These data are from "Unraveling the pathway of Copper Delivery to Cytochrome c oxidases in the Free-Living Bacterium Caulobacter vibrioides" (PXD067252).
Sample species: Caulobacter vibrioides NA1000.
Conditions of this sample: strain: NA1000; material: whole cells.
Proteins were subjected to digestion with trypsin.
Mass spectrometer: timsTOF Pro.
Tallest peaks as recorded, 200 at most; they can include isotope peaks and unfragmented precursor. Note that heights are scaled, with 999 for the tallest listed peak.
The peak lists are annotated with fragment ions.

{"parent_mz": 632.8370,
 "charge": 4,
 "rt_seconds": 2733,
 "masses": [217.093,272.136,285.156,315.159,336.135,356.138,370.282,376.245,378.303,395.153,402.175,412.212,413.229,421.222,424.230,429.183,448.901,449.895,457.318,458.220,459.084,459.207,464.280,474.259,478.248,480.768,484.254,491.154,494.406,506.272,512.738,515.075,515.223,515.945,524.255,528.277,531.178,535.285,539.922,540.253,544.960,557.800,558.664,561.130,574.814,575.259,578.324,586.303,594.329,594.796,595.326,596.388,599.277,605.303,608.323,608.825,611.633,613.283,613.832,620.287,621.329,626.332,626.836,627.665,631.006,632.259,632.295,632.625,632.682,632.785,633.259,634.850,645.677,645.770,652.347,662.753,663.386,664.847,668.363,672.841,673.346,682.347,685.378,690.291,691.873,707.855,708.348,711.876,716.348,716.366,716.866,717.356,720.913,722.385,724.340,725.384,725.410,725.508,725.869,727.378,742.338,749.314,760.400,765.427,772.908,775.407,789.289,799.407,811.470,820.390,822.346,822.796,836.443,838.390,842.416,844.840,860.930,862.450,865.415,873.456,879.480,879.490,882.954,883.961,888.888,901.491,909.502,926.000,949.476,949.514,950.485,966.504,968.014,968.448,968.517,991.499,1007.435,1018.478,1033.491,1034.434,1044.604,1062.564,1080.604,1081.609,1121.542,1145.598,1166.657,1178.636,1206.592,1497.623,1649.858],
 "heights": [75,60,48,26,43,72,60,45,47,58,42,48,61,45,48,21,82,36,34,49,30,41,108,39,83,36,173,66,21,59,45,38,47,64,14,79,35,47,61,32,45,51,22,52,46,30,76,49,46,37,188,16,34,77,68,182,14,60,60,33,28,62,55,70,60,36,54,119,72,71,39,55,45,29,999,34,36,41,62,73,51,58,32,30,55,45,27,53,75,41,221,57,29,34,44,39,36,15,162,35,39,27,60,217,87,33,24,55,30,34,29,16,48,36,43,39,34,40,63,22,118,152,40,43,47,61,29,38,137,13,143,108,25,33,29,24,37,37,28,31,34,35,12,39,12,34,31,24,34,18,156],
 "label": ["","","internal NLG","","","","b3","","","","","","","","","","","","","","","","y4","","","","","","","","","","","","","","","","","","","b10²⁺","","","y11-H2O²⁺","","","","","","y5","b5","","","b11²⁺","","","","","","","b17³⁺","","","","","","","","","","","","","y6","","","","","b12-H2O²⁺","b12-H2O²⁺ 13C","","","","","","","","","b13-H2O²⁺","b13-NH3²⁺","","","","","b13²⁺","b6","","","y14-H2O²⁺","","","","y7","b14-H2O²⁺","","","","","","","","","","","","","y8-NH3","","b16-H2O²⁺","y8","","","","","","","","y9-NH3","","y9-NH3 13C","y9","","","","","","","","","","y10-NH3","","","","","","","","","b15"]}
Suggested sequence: KLKPEEFQGGTFSISNLGMFGIK, confident, 99%
PTMs: none | Molecular formula: C116H182N28O33S | Share of listed intensity explained: 35% | Cleavages seen: 12 of 22 | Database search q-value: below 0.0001 | Observed mass: 2527.319 Da | Order not shown by the fragments: K1-K3, P4-E5, F7-G10, F12-S13, F20-K23